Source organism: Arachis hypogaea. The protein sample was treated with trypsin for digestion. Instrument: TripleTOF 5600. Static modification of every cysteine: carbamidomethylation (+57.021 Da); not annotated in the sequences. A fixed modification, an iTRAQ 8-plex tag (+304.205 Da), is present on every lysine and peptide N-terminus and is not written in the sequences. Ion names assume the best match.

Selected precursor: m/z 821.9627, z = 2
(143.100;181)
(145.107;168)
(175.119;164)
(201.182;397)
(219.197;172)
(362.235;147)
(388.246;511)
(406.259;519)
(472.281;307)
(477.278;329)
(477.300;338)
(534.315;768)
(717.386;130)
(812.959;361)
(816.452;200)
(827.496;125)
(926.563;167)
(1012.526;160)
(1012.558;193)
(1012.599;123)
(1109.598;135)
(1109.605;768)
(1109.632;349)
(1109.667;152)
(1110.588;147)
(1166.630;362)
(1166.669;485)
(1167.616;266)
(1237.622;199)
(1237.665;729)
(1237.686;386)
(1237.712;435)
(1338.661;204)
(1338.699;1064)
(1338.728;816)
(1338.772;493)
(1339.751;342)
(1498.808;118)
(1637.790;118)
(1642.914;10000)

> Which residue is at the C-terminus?
Arginine [R].

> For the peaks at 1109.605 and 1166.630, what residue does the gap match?
Observed 57.025, residue mass 57.021, matched to glycine (G).

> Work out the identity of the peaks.
m/z 175.119: y1
m/z 406.259: b1
m/z 472.281: y4
m/z 477.300: b2
m/z 534.315: b3
m/z 812.959: parent-H2O^2
m/z 816.452: y7
m/z 827.496: b6
m/z 926.563: b7
m/z 1012.558: y9
m/z 1109.605: y10
m/z 1166.630: y11
m/z 1237.665: y12
m/z 1642.914: parent

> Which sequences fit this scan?
1. TAGPPVVMNPISR, high

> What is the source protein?
Ozone-responsive stress-related protein (Ahy_A06g026759, A0A445CLI3), residues 104 to 116; number of other genes with the same peptide: 1.

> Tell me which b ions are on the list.
b1, b2, b3, b6 and b7.

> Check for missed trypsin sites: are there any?
No site was missed.